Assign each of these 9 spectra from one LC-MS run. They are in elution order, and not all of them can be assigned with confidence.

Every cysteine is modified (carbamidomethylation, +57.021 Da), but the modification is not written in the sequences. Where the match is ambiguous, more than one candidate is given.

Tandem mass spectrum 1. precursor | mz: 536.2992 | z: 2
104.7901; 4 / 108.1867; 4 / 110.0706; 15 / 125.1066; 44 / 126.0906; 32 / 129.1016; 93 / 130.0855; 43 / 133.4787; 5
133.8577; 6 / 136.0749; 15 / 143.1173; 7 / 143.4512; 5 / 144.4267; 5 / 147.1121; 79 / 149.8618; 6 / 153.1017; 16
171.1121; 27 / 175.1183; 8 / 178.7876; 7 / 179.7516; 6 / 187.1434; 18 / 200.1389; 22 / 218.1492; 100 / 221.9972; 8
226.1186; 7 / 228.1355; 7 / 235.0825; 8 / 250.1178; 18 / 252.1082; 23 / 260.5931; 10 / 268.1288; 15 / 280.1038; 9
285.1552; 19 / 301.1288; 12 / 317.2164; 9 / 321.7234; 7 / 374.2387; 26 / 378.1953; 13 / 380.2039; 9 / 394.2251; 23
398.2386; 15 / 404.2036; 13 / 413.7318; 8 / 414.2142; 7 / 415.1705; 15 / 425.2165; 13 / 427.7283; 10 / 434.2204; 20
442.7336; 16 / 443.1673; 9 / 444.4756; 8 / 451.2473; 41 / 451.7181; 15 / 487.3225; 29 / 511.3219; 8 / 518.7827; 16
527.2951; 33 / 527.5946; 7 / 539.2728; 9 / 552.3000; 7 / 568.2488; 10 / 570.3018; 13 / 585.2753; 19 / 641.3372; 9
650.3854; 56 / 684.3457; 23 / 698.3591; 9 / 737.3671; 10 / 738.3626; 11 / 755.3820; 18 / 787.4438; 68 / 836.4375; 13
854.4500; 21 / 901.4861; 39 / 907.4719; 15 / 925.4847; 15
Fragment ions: 110.07 (imm H), 129.10 (y1-H2O), 130.09 (y1-NH3), 136.07 (imm Y), 143.12 (a1), 147.11 (y1), 171.11 (b1), 200.14 (y2-H2O), 218.15 (y2), 228.14 (GVA internal), 252.11 (NH internal), 268.13 (b2-NH3), 285.16 (b2), 301.13 (HY internal), 317.22 (y3), 374.24 (y4), 378.20 (b6²⁺), 394.23 (y7²⁺), 404.20 (b3-H2O), 414.21 (HYI internal), 415.17 (NHY internal), 427.73 (b7²⁺), 442.73 (y8-NH3²⁺), 451.25 (y8²⁺), 487.32 (y5), 527.30 (parent-H2O²⁺), 568.25 (b4-NH3), 585.28 (b4), 650.39 (y6), 698.36 (b5), 737.37 (b6-H2O), 755.38 (b6), 787.44 (y7), 836.44 (b7-H2O), 854.45 (b7), 901.49 (y8), 907.47 (b8-H2O), 925.48 (b8)
Candidate peptides:
- (ac)-KNHYIGVAK (prob. 90%)
Formula: C49H78N14O13
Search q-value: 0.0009
Taxon: Flavobacterium johnsoniae
Observed mass: 1070.584 Da

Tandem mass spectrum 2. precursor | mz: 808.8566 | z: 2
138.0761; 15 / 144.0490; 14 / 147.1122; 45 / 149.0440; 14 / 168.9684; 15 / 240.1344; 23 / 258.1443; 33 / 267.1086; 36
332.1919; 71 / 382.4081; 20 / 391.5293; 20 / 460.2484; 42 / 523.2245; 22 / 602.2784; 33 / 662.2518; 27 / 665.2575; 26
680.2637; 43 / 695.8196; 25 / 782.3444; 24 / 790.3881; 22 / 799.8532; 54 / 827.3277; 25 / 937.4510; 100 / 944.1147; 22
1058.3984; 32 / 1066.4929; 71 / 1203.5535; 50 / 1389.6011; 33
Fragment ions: 147.11 (y1), 258.14 (y2-NH3), 267.11 (b3-H2O), 332.19 (y3), 460.25 (y4), 602.28 (y10²⁺), 662.25 (b6-H2O), 680.26 (b6), 790.39 (y7), 799.85 (parent-H2O²⁺), 827.33 (b7), 937.45 (y8), 1058.40 (b9), 1066.49 (y9), 1203.55 (y10), 1389.60 (y12)
Candidate peptides:
- (ac)-ANGEHEFACVQGQK (prob. 90%)
Formula: C67H101N21O24S
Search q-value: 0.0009
Taxon: Flavobacterium johnsoniae
Observed mass: 1615.699 Da

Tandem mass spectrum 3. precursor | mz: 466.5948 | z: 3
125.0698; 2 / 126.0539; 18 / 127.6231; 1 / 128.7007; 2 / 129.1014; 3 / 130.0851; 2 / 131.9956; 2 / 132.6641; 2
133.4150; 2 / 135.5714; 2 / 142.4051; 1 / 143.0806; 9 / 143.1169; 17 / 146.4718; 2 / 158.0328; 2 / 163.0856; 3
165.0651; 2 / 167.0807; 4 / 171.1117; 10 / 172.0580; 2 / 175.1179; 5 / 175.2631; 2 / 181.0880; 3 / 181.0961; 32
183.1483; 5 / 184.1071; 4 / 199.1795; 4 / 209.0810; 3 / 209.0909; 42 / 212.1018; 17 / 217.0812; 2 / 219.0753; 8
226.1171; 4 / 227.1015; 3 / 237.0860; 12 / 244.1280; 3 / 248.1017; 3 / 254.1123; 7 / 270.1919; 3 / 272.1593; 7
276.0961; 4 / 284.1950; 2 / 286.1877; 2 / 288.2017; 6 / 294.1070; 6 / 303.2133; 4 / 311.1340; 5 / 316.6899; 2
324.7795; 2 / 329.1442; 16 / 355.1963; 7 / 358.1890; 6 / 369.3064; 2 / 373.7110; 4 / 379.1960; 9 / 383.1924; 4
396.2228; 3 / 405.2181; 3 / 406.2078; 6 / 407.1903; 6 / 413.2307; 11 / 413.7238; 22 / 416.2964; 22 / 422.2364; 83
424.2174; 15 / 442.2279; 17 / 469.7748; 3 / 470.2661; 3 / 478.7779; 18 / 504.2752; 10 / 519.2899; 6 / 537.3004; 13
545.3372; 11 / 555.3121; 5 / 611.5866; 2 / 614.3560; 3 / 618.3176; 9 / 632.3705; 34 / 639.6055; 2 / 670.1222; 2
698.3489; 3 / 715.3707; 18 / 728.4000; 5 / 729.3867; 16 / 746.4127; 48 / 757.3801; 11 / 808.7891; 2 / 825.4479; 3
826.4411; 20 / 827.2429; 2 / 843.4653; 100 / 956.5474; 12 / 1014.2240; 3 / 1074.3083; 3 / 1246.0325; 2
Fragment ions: 129.10 (y1-H2O), 130.09 (y1-NH3), 143.08 (a1), 143.12 (GI-CO internal), 171.11 (GI internal), 184.11 (PN-CO internal), 212.10 (PN internal), 217.08 (SE internal), 244.13 (a2), 254.11 (b2-H2O), 270.19 (LR internal), 272.16 (TGI internal), 284.20 (GIL internal), 286.19 (y2-NH3), 303.21 (y2), 311.13 (b3-H2O), 316.69 (y5²⁺), 329.14 (b3), 373.71 (y6²⁺), 413.23 (y7-H2O²⁺), 413.72 (y7-NH3²⁺), 416.30 (y3), 422.24 (y7²⁺), 424.22 (b4-H2O), 442.23 (b4), 469.77 (y8-H2O²⁺), 470.27 (y8-NH3²⁺), 478.78 (y8²⁺), 537.30 (b5-H2O), 545.34 (y4), 555.31 (b5), 614.36 (y11²⁺), 632.37 (y5), 728.40 (y6-H2O), 729.39 (y6-NH3), 746.41 (y6), 825.45 (y7-H2O), 826.44 (y7-NH3), 843.47 (y7), 956.55 (y8)
Candidate peptides:
- (ac)-QTGILPNSELRK (prob. 90%)
Formula: C60H104N18O20
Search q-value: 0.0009
Taxon: Flavobacterium johnsoniae
Observed mass: 1396.763 Da

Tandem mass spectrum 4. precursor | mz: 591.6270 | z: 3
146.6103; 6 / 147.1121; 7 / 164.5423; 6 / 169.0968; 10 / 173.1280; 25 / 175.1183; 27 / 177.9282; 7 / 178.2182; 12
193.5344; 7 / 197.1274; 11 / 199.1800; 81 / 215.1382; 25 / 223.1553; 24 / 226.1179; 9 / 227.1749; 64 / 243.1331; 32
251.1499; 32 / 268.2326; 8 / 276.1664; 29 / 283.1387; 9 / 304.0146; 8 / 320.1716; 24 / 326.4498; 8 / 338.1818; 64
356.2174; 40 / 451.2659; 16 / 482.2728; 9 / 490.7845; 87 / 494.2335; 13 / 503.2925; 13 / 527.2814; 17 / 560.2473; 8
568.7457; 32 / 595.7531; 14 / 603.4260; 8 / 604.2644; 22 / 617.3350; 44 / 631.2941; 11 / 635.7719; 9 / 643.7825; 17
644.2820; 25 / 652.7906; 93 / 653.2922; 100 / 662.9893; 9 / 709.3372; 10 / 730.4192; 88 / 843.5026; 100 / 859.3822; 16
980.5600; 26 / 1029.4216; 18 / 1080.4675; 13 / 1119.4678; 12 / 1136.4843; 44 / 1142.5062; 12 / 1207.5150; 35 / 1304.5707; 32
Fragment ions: 169.10 (PA internal), 175.12 (y1), 199.18 (a2), 215.14 (LE-CO internal), 226.12 (PAG internal), 227.17 (b2), 243.13 (LE internal), 276.17 (y2), 283.14 (PAGG internal), 356.22 (b3), 494.23 (y3), 560.25 (PAGGYN internal), 568.75 (y9²⁺), 595.75 (y10-NH3²⁺), 604.26 (y10²⁺), 631.29 (y4), 643.78 (y11-H2O²⁺), 644.28 (y11-NH3²⁺), 652.79 (y11²⁺), 653.29 (y11²⁺ isotope), 709.34 (y12²⁺), 859.38 (y6), 1119.47 (y9-NH3), 1136.48 (y9), 1207.52 (y10), 1304.57 (y11)
Candidate peptides:
- ILELPAGGYNNHW(diox)TR (prob. 90%)
Formula: C79H117N23O24
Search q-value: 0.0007
Taxon: Flavobacterium johnsoniae
Observed mass: 1771.859 Da

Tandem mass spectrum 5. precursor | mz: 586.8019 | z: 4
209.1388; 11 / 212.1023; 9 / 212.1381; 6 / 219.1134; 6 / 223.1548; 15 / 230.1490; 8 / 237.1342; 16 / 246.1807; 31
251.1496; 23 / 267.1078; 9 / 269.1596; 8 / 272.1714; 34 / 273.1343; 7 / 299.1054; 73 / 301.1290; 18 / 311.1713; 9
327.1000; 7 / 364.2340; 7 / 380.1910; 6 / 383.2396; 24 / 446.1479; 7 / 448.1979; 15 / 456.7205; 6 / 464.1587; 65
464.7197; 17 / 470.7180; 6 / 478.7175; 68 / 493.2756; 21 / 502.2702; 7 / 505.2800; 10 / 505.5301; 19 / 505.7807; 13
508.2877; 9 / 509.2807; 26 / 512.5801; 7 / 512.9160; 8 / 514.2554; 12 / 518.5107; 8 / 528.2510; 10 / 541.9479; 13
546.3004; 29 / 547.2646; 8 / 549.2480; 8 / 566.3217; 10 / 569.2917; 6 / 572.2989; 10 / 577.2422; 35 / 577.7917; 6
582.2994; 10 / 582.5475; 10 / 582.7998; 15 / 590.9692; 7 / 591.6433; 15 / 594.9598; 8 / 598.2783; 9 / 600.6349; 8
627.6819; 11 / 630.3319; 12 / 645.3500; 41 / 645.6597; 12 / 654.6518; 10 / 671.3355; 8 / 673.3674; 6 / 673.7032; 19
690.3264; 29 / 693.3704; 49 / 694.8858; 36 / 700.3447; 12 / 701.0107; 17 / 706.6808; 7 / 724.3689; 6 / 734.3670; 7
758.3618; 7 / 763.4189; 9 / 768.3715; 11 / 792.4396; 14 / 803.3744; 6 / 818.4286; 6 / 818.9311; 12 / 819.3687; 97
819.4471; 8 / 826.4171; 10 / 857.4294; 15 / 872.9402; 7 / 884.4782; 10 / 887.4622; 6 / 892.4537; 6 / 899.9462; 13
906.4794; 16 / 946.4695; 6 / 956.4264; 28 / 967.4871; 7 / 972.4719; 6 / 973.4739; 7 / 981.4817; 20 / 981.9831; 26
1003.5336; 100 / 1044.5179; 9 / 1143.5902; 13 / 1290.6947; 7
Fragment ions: 209.14 (HV-CO internal), 212.10 (PN internal), 212.14 (TK-H2O internal), 223.15 (HL-CO internal), 230.15 (TK internal), 237.13 (HV internal), 246.18 (y2), 251.15 (HL internal), 267.11 (EH internal), 273.13 (YH-CO internal), 299.11 (a2), 301.13 (YH internal), 311.17 (PNV internal), 327.10 (b2), 364.23 (HLL internal), 380.19 (LEH internal), 383.24 (y3), 446.15 (b3-H2O), 448.20 (FYH internal), 464.16 (b3), 478.72 (b7²⁺), 493.28 (HLLE internal), 502.27 (y8²⁺), 505.28 (y17⁴⁺), 505.53 (y17⁴⁺ isotope), 505.78 (y17⁴⁺ 2nd isotope), 509.28 (y13³⁺), 528.25 (b8²⁺), 546.30 (y4), 547.26 (VFYH internal), 549.25 (a4), 566.32 (y9²⁺), 577.24 (b4), 582.30 (parent-H2O⁴⁺), 582.55 (parent-NH3⁴⁺), 582.80 (parent-NH3⁴⁺ isotope), 598.28 (b10-H2O²⁺), 627.68 (y16³⁺), 645.35 (y11²⁺), 654.65 (b16³⁺), 671.34 (b11²⁺), 673.37 (y17³⁺), 690.33 (b5), 693.37 (y5), 694.89 (y12²⁺), 700.34 (b17³⁺), 758.36 (PNVFYH internal), 763.42 (y13²⁺), 768.37 (b13-NH3²⁺), 792.44 (y6), 818.93 (y14-H2O²⁺), 819.37 (b6), 826.42 (b14²⁺), 884.48 (y15²⁺), 899.95 (b15²⁺), 906.48 (y7), 956.43 (b7), 972.47 (b16-H2O²⁺), 981.48 (b16²⁺), 981.98 (b16²⁺ isotope), 1003.53 (y8)
Candidate peptides:
- M(diox)YHLLEHVGTKPNVFYHVK (prob. 90%)
Formula: C109H162N28O28S
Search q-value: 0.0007
Taxon: Flavobacterium johnsoniae
Observed mass: 2343.178 Da

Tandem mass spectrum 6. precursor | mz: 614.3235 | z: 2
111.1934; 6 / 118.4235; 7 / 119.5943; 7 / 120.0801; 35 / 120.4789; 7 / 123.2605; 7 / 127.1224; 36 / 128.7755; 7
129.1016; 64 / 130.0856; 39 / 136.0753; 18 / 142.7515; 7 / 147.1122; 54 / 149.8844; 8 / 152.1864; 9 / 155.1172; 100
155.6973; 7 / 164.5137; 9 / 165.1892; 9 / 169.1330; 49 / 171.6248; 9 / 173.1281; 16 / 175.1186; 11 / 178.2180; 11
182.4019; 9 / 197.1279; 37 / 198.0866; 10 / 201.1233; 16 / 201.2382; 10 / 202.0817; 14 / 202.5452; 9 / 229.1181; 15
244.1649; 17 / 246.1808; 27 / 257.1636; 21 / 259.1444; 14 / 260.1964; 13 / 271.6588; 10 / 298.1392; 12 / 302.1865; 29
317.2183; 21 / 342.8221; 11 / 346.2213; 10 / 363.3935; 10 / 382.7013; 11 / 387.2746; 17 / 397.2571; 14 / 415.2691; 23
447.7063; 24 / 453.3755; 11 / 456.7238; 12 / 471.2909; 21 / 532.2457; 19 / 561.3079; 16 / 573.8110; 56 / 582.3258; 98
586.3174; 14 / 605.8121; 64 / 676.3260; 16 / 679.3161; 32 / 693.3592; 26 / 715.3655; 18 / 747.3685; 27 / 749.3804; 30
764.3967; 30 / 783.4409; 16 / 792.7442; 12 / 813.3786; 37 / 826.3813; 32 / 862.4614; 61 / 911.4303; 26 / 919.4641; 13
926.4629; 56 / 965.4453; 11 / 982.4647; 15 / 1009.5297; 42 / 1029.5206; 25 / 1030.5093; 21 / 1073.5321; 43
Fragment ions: 120.08 (imm F), 127.12 (a1), 129.10 (y1-H2O), 130.09 (y1-NH3), 136.08 (imm Y), 147.11 (y1), 155.12 (b1), 246.18 (y2), 302.19 (b2), 317.22 (y3), 382.70 (b6²⁺), 387.27 (a3), 397.26 (b3-H2O), 415.27 (b3), 447.71 (b7-NH3²⁺), 471.29 (y5-CH4SO), 561.31 (b4-NH3), 582.33 (parent-CH4SO²⁺), 586.32 (y6-CH4SO), 605.81 (parent-NH3²⁺), 676.33 (b5-NH3), 693.36 (b5), 747.37 (b6-NH3), 749.38 (y7-CH4SO), 764.40 (b6), 813.38 (y7), 862.46 (y8-CH4SO), 911.43 (b7), 926.46 (y8), 965.45 (b8-NH3), 982.46 (b8), 1009.53 (y9-CH4SO), 1073.53 (y9)
Candidate peptides:
- (+26)-KFIYDAM(ox)AVK (prob. 90%)
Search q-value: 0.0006
Taxon: Flavobacterium johnsoniae
Observed mass: 1226.632 Da

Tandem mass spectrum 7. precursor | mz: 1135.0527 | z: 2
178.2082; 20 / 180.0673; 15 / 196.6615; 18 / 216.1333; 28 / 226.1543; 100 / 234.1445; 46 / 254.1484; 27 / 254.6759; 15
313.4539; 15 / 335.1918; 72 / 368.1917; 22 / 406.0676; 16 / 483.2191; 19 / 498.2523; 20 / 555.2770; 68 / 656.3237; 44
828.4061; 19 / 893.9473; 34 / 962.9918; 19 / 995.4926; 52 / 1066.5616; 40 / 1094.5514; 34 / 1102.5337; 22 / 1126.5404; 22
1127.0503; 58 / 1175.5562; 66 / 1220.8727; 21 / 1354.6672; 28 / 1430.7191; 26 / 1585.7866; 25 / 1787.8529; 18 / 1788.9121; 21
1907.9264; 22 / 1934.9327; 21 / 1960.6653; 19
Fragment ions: 216.13 (y2-H2O), 226.15 (a2), 234.14 (y2), 254.15 (b2), 335.19 (y3), 368.19 (b3), 483.22 (b4), 498.25 (y4), 555.28 (y5), 656.32 (y6), 828.41 (y8), 893.95 (y17²⁺), 995.49 (b9), 1066.56 (a10), 1094.55 (b10), 1126.54 (parent-NH3²⁺), 1127.05 (parent-NH3²⁺ isotope), 1175.56 (y11), 1354.67 (b12), 1430.72 (y13), 1934.93 (b18)
Candidate peptides:
- (+26)-NINDGEAVRVPYSTATGYTSK (prob. 85%)
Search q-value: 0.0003
Taxon: Flavobacterium johnsoniae
Observed mass: 2268.091 Da

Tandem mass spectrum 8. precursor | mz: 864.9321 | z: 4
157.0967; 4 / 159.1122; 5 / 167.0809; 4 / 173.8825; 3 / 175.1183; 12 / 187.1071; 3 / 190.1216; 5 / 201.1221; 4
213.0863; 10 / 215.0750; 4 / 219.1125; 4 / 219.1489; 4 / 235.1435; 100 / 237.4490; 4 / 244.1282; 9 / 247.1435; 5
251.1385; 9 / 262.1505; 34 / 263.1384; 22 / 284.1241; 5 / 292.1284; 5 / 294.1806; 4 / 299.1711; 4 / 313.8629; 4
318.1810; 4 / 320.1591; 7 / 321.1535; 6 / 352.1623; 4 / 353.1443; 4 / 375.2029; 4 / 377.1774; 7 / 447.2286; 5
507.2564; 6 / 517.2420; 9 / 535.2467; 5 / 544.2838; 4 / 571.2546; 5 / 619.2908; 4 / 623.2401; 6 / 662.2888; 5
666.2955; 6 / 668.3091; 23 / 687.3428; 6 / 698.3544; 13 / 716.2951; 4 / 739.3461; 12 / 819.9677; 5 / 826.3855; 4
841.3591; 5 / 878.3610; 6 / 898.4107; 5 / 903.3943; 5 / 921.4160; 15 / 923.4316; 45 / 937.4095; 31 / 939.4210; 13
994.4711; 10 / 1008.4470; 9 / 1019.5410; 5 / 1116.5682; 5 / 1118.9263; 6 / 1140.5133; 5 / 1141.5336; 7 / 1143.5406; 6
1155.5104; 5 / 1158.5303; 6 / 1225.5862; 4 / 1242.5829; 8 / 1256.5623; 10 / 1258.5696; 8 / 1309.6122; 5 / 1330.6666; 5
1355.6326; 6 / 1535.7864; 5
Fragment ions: no ion series assigned
Candidate peptides: not identified
Observed mass: 3455.699 Da

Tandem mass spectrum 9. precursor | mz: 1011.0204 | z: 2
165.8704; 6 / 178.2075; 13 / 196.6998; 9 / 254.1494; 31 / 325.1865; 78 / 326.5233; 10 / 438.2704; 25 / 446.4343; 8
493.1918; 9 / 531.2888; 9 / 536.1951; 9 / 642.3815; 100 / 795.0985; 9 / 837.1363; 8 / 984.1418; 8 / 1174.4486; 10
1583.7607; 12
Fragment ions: 254.15 (b2), 325.19 (b3), 438.27 (b4), 642.38 (y6)
Candidate peptides:
- (+26)-INAILSDLPDDADPPSLTK (prob. 40%)
Observed mass: 2020.026 Da

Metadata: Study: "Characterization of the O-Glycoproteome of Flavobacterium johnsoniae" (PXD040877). Source species: Flavobacterium johnsoniae UW101. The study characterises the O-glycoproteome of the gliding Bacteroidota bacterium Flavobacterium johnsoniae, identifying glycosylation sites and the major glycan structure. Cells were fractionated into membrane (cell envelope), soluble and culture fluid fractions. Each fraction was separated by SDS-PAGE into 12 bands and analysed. The sample: strain: UW101; extract: SDS-PAGE gel bands, trypsin digest. The sample was digested using trypsin. Acquired on Orbitrap Fusion Lumos.